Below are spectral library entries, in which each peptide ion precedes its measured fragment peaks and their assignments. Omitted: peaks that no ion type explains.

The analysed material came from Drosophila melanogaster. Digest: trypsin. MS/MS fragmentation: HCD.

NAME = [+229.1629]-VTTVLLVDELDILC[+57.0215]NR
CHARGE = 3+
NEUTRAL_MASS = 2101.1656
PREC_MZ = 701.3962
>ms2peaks
133.043: 18 (immonium C(cam))
158.092: 16 (y1-NH3)
175.119: 24 (y1)
217.082: 23 (internal DE-CO)
230.170: 51 (tag ion)
245.077: 31 (internal DE)
275.081: 13 (internal C[+57.0215]N)
301.243: 15 (a1)
329.238: 20 (b1)
430.287: 22 (b2)
513.324: 22 (b3-H2O)
531.334: 76 (b3)
562.276: 30 (y4)
602.408: 19 (a4)
612.392: 13 (b4-H2O)
630.403: 100 (b4)
675.360: 28 (y5)
743.486: 83 (b5)
790.386: 24 (y6)
856.570: 21 (b6)
//
Reliability: 99%

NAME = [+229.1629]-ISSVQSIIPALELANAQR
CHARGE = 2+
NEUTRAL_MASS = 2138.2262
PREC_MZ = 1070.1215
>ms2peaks
169.098: 12 (internal PA)
175.119: 35 (y1)
230.170: 100 (tag ion)
315.260: 30 (a1)
343.255: 37 (b1)
411.224: 14 (internal PALE)
430.287: 22 (b2)
489.325: 12 (a3)
517.320: 42 (b3)
616.388: 21 (b4)
672.380: 19 (y6)
744.448: 27 (b5)
831.480: 39 (b6)
926.552: 14 (b7-H2O)
944.565: 21 (b7)
945.568: 21 (b7 iso1)
1057.650: 22 (b8)
1058.650: 22 (b8 iso1)
1082.597: 45 (y10)
1083.600: 55 (y10 iso1)
1195.681: 13 (y11)
1523.855: 11 (y14)
1524.859: 19 (y14 iso1)
//
Reliability: 99%

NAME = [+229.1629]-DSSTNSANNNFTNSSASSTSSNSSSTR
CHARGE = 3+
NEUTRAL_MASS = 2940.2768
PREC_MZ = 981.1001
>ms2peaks
120.081: 63 (immonium F)
175.072: 29 (internal SS)
175.119: 90 (y1)
202.082: 39 (internal NS)
216.099: 45 (internal TN)
229.093: 47 (internal NN)
230.171: 62 (tag ion)
519.261: 31 (b3)
537.264: 60 (y5)
620.310: 39 (b4)
734.354: 100 (b5)
738.338: 34 (y7)
803.375: 46 (b6-H2O)
821.385: 90 (b6)
825.371: 34 (y8)
864.429: 33 (a7)
874.412: 32 (b7-H2O)
892.422: 90 (b7)
926.421: 51 (y9)
1006.462: 47 (b8)
1100.482: 99 (y11)
1120.505: 44 (b9)
1171.517: 39 (y12)
1172.523: 52 (y12 iso1)
1258.553: 82 (y13)
1345.586: 47 (y14)
1459.624: 35 (y15)
1460.624: 35 (y15 iso1)
1560.669: 46 (y16)
//
Reliability: 99%